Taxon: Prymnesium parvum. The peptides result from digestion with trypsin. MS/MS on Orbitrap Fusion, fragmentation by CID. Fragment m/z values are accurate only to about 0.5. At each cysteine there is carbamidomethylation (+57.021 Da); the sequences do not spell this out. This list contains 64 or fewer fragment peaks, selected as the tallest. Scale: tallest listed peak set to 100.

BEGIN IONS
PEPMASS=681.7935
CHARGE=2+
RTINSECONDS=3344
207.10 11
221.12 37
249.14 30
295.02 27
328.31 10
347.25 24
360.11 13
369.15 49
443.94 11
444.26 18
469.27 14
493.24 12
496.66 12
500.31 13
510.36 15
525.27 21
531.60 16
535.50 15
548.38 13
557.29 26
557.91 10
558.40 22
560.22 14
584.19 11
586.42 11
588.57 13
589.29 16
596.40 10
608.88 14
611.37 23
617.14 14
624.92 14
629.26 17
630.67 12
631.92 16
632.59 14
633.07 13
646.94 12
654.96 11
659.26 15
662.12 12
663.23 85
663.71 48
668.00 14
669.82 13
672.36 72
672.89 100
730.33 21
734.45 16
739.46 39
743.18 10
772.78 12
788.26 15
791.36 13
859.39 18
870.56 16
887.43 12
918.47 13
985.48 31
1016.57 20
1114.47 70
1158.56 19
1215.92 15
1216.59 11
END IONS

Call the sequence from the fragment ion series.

Given a precursor m/z of 681.7935 and a charge of 2+, the neutral mass equals 1361.572 Da.

y fragments, read from the C-terminus, starting with one water and one proton (19.018):
y ion 347.25: +328.23 = an unresolved gap
y ion 510.36: +163.11 = Y
y ion 611.37: +101.01 = T
y ion 739.46: +128.09 = K/Q
y ion 870.56: +131.10 = M
y ion 985.48: +114.92 = D
y ion 1114.47: +128.99 = E
Difference between MH+ and the last y ion: 248.11 = possibly F + T, or M(+15.99) + T (order not shown)

The b ions, taken from the N-terminus, build up from a proton (1.007):
b2 249.14: +248.13 = possibly F + T, or M(+15.99) + T (order not shown)
b4 493.24: +244.10 = possibly D + E, or F + P, or L/I + M, or M(+15.99) + P (order not shown)
b ion 1016.57: +523.33 = an unresolved gap
b ion 1216.59: +200.02 = possibly A + E, or L/I + S, or T + V (order not shown)
Last b -> MH+ - H2O (whole peptide): 127.98 = K/Q

Together the steps give [248.13 Da]EDM(K/Q)TY[200.02 Da](K/Q), with each open stretch written as its mass.

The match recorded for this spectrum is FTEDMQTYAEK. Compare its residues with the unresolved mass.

248.13 Da is FT, whose residues add up to 248.116.
200.02 Da is AE, whose residues add up to 200.080.
Its calculated mass is 1361.581 Da, and the precursor gives 1361.572.

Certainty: very strong, 99%
Marked peaks:
347.25  y3+
510.36  y4+
611.37  y5+
739.46  y6+
870.56  y7+
985.48  y8+
1114.47  y9+
557.91  y9++
249.14  b2+
493.24  b4+
1016.57  b8+
1216.59  b10+
360.11  b3-H2O+
221.12  a2+
672.89  precursor-H2O++